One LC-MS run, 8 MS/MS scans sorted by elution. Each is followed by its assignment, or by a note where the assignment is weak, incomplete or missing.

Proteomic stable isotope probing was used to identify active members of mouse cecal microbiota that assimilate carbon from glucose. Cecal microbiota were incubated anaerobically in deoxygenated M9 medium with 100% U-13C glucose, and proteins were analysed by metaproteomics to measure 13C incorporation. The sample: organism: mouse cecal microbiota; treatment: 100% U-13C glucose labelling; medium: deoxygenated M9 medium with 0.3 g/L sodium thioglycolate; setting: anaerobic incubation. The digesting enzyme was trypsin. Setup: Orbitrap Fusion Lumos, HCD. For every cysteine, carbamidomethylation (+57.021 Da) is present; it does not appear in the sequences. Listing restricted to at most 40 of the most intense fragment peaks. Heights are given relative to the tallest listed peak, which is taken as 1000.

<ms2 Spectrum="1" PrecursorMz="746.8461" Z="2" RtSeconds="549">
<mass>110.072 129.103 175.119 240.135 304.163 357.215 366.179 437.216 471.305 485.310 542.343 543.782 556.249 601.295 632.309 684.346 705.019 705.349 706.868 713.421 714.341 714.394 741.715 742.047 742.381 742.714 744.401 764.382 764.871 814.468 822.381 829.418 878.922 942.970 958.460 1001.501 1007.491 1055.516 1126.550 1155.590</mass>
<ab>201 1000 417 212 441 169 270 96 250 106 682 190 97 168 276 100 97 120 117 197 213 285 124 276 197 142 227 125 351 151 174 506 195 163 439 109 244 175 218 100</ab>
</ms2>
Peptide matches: no peptide assigned

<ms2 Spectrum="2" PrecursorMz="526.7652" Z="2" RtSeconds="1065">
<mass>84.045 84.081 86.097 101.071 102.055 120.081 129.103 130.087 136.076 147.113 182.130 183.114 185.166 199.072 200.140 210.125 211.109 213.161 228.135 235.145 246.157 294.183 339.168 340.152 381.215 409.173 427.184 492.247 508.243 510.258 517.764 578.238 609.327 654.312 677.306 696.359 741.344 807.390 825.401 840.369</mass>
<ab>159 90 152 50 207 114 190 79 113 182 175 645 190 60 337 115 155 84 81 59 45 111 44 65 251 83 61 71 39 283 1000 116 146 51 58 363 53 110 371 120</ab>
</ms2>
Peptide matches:
- QVESVESFK - secure
Chemical formula: C46H73N11O17
Precursor error: -2.6 ppm
Explained intensity: 71%
Peak labels: 147.113 [y1]; 294.183 [y2]; 381.215 [y3]; 510.258 [y4]; 609.327 [y5]; 696.359 [y6]; 825.401 [y7]; 228.135 [b2]; 129.103 [y1-H2O]; 130.087 [y1-NH3]; 492.247 [y4-H2O]; 807.390 [y7-H2O]; 210.125 [b2-H2O]; 211.109 [b2-NH3]; 339.168 [b3-H2O]; 340.152 [b3-NH3]; 427.184 [b4-NH3]; 654.312 [b6-H2O]; 741.344 [b7-H2O]; 101.071 [a1]; 200.140 [a2]; 517.764 [precursor-H2O²⁺]; 84.045 [E-H2O immonium]; 84.081 [K-NH3 immonium]; 102.055 [E immonium]; 120.081 [F immonium]

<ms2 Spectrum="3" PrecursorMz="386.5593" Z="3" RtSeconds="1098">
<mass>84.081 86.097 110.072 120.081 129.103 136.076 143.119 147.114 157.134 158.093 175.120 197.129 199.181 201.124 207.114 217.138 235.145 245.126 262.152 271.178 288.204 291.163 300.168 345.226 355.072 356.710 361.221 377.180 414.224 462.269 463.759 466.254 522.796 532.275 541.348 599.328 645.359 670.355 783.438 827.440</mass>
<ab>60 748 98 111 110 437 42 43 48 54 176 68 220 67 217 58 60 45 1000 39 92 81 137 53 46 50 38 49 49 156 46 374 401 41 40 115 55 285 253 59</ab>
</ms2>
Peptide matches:
- IIGREVLDSR - probable
Chemical formula: C49H88N16O16
Precursor error: -0.3 ppm
Explained intensity: 50%
Peak labels: 175.120 [y1]; 262.152 [y2]; 377.180 [y3]; 466.254 [y8²⁺]; 522.796 [y9²⁺]; 158.093 [y1-NH3]; 245.126 [y2-NH3]; 199.181 [a2]; 86.097 [L/I immonium]
Likely co-fragmented peptide: AYVDIHTSVR, 3+, precursor 387.54. Ions: 361.221 [y3]; 462.269 [y4]; 599.328 [y5]; 827.440 [y7]

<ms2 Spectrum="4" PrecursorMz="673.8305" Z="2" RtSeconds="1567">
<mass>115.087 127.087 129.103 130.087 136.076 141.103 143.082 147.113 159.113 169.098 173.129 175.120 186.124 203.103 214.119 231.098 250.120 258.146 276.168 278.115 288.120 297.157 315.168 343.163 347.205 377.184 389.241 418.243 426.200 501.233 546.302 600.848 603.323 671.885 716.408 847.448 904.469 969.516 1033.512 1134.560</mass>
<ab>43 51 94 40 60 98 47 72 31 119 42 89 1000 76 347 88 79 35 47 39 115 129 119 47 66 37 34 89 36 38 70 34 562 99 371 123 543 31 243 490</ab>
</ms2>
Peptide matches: no confident match

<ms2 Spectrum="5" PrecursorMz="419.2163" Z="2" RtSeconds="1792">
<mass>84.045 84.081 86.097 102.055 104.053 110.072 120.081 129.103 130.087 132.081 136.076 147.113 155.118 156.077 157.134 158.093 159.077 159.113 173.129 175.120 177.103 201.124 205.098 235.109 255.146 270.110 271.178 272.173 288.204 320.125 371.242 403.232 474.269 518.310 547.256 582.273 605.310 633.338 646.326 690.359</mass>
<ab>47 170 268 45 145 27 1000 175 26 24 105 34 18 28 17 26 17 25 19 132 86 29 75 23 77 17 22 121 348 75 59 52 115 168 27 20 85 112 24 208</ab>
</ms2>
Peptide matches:
- FGDFVPR - probable
Chemical formula: C40H56N10O10
Precursor error: -0.0 ppm
Explained intensity: 52%
Peak labels: 175.120 [y1]; 272.173 [y2]; 371.242 [y3]; 518.310 [y4]; 633.338 [y5]; 690.359 [y6]; 205.098 [b2]; 320.125 [b3]; 158.093 [y1-NH3]; 255.146 [y2-NH3]; 177.103 [a2]; 120.081 [F immonium]

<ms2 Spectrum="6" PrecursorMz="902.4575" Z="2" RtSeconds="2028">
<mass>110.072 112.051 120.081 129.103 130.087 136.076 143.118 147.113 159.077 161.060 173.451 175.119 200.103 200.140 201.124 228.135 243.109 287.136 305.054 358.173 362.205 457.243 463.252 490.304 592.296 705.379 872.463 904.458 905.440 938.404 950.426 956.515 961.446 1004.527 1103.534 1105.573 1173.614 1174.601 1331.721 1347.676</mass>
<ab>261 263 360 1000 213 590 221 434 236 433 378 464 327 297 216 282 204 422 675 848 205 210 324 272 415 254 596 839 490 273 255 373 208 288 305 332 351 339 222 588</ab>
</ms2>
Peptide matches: not identified

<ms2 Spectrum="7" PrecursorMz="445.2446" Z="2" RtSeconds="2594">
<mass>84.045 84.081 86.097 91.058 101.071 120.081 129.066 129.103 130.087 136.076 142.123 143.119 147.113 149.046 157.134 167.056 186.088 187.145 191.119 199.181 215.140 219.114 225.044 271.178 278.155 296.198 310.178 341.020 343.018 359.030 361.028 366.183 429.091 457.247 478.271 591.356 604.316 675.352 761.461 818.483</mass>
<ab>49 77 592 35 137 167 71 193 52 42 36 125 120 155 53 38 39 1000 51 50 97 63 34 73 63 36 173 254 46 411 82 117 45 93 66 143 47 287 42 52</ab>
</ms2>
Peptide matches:
- TIAFFYK - probable
Chemical formula: C46H64N8O10
Precursor error: +0.1 ppm
Explained intensity: 60%
Peak labels: 147.113 [y1]; 310.178 [y2]; 457.247 [y3]; 604.316 [y4]; 675.352 [y5]; 215.140 [b2]; 129.103 [y1-H2O]; 130.087 [y1-NH3]; 187.145 [a2]; 191.119 [internal AF-CO]; 219.114 [internal AF]; 366.183 [internal AFF]; 84.081 [K-NH3 immonium]; 86.097 [L/I immonium]; 120.081 [F immonium]; 136.076 [Y immonium]

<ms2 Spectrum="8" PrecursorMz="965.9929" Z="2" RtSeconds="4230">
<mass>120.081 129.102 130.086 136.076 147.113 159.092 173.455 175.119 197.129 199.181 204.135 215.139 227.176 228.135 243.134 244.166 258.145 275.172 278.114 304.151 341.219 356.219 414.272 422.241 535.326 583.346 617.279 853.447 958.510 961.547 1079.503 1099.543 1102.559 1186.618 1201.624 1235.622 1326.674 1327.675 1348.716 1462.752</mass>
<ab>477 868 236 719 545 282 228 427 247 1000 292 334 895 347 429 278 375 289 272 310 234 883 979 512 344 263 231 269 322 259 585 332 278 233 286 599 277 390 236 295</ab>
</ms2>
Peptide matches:
- SSEIEAIVAECTNIPIGK - probable
Chemical formula: C82H139N21O30S
Precursor error: -0.3 ppm
Explained intensity: 22%
Peak labels: 147.113 [y1]; 204.135 [y2]; 414.272 [y4]; 1102.559 [y10]; 1201.624 [y11]; 617.279 [b6]; 129.102 [y1-H2O]; 130.086 [y1-NH3]
Likely co-fragmented peptide: ILELNLNEEEKALFQK, 2+, precursor 966.03. Ions: 227.176 [b2]; 275.172 [y2]; 356.219 [b3]; 422.241 [y3]; 535.326 [y4]; 583.346 [b5]; 1235.622 [y10]; 1348.716 [y11]; 1462.752 [y12]